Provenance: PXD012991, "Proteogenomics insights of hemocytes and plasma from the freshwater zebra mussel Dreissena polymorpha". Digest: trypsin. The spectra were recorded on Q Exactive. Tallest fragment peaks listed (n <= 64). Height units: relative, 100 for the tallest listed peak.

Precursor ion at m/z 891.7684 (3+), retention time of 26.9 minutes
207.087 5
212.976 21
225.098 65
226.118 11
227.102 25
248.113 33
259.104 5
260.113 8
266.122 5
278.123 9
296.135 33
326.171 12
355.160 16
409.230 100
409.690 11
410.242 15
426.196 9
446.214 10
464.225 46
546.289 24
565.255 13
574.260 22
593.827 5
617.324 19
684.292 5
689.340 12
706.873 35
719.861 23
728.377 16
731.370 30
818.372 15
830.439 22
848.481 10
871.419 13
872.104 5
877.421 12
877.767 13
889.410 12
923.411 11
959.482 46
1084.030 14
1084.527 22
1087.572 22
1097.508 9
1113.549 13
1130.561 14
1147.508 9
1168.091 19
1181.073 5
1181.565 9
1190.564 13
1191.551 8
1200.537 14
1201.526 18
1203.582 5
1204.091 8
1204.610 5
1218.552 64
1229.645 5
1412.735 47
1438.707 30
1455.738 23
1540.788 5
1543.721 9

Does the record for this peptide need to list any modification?
Yes, it bears carbamylation on K17.

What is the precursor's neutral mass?
2672.283 Da, obtained as 3 × (m/z − 1.00728).

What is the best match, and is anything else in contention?
HSAPAPQEASNGAPEVK[Carbamyl]EVNAHPHR (85%); else another sequence or form (15%)

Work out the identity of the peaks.
y3 at 409.230, y4 at 546.289, y5 at 617.324, y6 at 731.370, y7 at 830.439, y8 at 959.482, y9 at 1130.561, y10 at 1229.645, y12 at 1455.738, y12(2+) at 728.377, b2 at 225.098, b3 at 296.135, b5 at 464.225, b7 at 689.340, b8 at 818.372, b8(2+) at 409.690, b9 at 889.410, b12 at 1147.508, b12(2+) at 574.260, b13 at 1218.552, b16 at 1543.721, b23(2+) at 1181.565, y9-NH3 at 1113.549, y12-NH3 at 1438.707, y12-NH3(2+) at 719.861, y22-NH3(2+) at 1181.073, b2-H2O at 207.087, b3-H2O at 278.123, b5-H2O at 446.214, b9-H2O at 871.419, b12-H2O(2+) at 565.255, b13-H2O at 1200.537, b13-NH3 at 1201.526, PQ internal at 226.118, PE internal at 227.102, SNG internal at 259.104, PEV internal at 326.171, PQE internal at 355.160, APQE internal at 426.196

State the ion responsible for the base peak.
The ion observed at m/z 409.230 is y3. It represents the last 3 residues (PHR), charge 1+.